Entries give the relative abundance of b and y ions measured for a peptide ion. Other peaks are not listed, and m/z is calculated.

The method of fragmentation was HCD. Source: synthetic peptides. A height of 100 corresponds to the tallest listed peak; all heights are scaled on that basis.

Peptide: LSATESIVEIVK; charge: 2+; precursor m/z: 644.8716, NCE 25
147.113 18 y1
201.123 64 b2
246.181 20 y2
272.160 9 b3
359.265 13 y3
373.208 21 b4
458.771 2 y8^2+
488.308 25 y4
502.251 15 b5
509.295 14 y9^2+
544.814 12 y10^2+
587.376 41 y5
588.330 10 y11^2+
589.283 7 b6
700.460 30 y6
702.367 4 b7
787.492 100 y7
801.435 3 b8
916.535 82 y8
930.478 5 b9
1017.583 90 y9
1043.562 3 b10
1088.620 99 y10
1142.630 2 b11
1175.652 53 y11

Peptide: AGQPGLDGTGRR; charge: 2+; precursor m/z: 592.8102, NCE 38
129.066 15 b2
175.119 34 y1
257.124 16 b3
331.172 3 y6^2+
331.220 1 y2
354.177 2 b4
387.714 2 y7^2+
388.242 2 y3
411.199 2 b5
416.225 4 y8^2+
464.752 100 y9^2+
489.289 1 y4
524.283 2 b6
528.781 3 y10^2+
546.311 48 y5
557.292 8 y11^2+
639.310 4 b7
661.338 7 y6
774.422 1 y7
831.443 5 y8
928.496 13 y9
1010.501 4 b11

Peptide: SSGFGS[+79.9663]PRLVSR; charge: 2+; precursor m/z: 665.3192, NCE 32
175.071 5 b2
175.119 23 y1
232.093 3 b3
262.151 11 y2
361.219 6 y3
364.232 100 y6^2+
447.731 3 y7^2+
474.303 10 y4
549.776 6 y9^2+
578.287 9 y10^2+
727.457 11 y6
856.335 3 b8

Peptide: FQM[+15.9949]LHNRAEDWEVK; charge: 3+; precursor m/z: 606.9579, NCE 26
147.113 31 y1
246.181 49 y2
276.134 34 b2
423.170 5 b3
472.232 7 b7^2+
516.759 6 y8^2+
561.303 16 y4
573.781 19 y9^2+
629.785 26 b10^2+
642.310 27 y10^2+
673.313 6 b5
698.852 35 y11^2+
722.825 7 b11^2+
772.370 100 y12^2+
787.356 77 b6
836.399 15 y13^2+
836.880 33 b13^2+

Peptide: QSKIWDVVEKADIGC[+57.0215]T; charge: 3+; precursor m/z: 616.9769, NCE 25
120.066 100 y1
216.098 5 b2
280.096 44 y2
337.118 14 y3
344.193 5 b3
379.695 12 b6^2+
429.229 31 b7^2+
450.202 6 y4
457.277 11 b4
478.764 19 b8^2+
496.740 10 y9^2+
543.285 9 b9^2+
607.332 4 b10^2+
642.851 7 b11^2+
643.356 12 b5
700.364 37 b12^2+
756.906 36 b13^2+
758.383 30 b6
764.361 19 y7
785.417 80 b14^2+
857.452 60 b7
865.433 56 b15^2+
893.403 54 y8
956.520 15 b8
992.472 26 y9
1085.563 11 b9

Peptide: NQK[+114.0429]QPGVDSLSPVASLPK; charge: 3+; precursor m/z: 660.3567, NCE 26
147.113 3 y1
243.109 20 b2
244.166 14 y2
356.224 32 y7^2+
357.250 3 y3
384.193 4 b6^2+
399.740 18 y8^2+
433.728 8 b7^2+
444.282 5 y4
485.247 10 b3
491.241 6 b8^2+
515.319 8 y5
534.757 14 b9^2+
591.299 8 b10^2+
613.305 20 b4
634.815 12 b11^2+
683.882 29 y14^2+
711.440 100 y7
767.379 9 b6
798.472 87 y8
866.448 11 b7
868.981 12 y16^2+
911.556 15 y9
998.588 19 y10
1068.507 6 b9
1113.615 32 y11
1181.591 4 b10
1268.623 5 b11

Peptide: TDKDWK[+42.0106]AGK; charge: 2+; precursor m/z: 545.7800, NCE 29
147.113 21 y1
204.134 31 y2
217.082 19 b2
275.171 33 y3
345.177 6 b3
437.743 100 y7^2+
445.277 17 y4
460.204 24 b4
495.256 41 y8^2+
631.356 40 y5
646.283 5 b5
746.383 75 y6
816.389 14 b6
874.478 35 y7
887.426 9 b7
944.447 7 b8
989.505 5 y8

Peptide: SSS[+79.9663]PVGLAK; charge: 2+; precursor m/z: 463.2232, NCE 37
147.113 38 y1
175.071 25 b2
218.150 43 y2
292.692 38 y6^2+
331.234 11 y3
342.070 3 b3
388.255 100 y4
487.324 45 y5
584.377 62 y6
751.375 2 y7

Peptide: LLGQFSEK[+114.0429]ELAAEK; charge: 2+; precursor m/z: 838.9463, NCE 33
147.113 25 y1
227.175 60 b2
276.155 23 y2
284.197 12 b3
347.193 44 y3
412.255 15 b4
418.230 52 y4
451.751 1 y7^2+
516.272 2 y8^2+
531.314 40 y5
559.324 6 b5
559.788 7 y9^2+
633.322 15 y10^2+
660.356 39 y6
697.352 6 y11^2+
725.862 24 y12^2+
775.398 4 b7
782.404 16 y13^2+
902.494 37 y7
1017.536 3 b8
1031.537 28 y8
1118.569 100 y9
1146.579 4 b9
1259.663 2 b10
1265.637 72 y10
1330.700 3 b11
1393.696 4 y11
1450.717 42 y12
1563.801 2 y13

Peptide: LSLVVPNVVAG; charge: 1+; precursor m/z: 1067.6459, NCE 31
201.123 15 b2
314.207 39 b3
413.276 76 b4
512.344 27 b5
556.309 100 y6
655.377 13 y7
723.440 16 b7
822.508 12 b8

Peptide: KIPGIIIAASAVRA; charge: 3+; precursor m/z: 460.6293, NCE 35
242.186 4 b2
246.156 4 y2
252.150 3 y5^2+
287.669 2 y6^2+
311.718 3 b6^2+
345.224 22 y3
368.260 6 b7^2+
396.261 4 b4
403.779 2 b8^2+
416.262 27 y4
503.294 88 y5
509.345 39 b5
574.331 94 y6
622.429 61 b6
645.368 100 y7
735.513 15 b7
758.452 28 y8
806.550 6 b8
871.536 3 y9

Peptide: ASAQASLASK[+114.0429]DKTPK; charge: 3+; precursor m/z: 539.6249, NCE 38
147.113 13 y1
159.076 58 b2
230.114 3 b3
244.166 100 y2
345.213 24 y3
358.172 17 b4
415.740 4 y6^2+
429.209 4 b5
459.256 21 y7^2+
473.308 23 y4
494.775 35 y8^2+
516.241 8 b6
551.317 19 y9^2+
588.335 22 y5
594.833 43 y10^2+
629.325 7 b7
630.351 63 y11^2+
694.381 11 y12^2+
700.362 1 b8
729.899 14 y13^2+
773.415 9 y14^2+
787.394 4 b9
830.473 17 y6
917.505 53 y7
988.542 63 y8
1101.626 15 y9
1188.658 17 y10
1259.695 13 y11

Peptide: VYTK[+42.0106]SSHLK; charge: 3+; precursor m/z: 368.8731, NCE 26
147.113 20 y1
260.197 16 y2
263.139 11 b2
371.216 30 y6^2+
397.256 10 y3
421.740 84 y7^2+
484.288 17 y4
503.272 43 y8^2+
571.320 100 y5
741.425 57 y6
842.473 28 y7

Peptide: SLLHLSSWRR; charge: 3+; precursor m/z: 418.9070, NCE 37
175.119 100 y1
201.123 43 b2
302.669 3 y4^2+
331.220 3 y2
346.185 28 y5^2+
402.727 86 y6^2+
451.266 4 b4
462.751 31 b8^2+
471.257 96 y7^2+
527.799 49 y8^2+
584.341 3 y9^2+
604.331 6 y4
691.363 26 y5
804.448 17 y6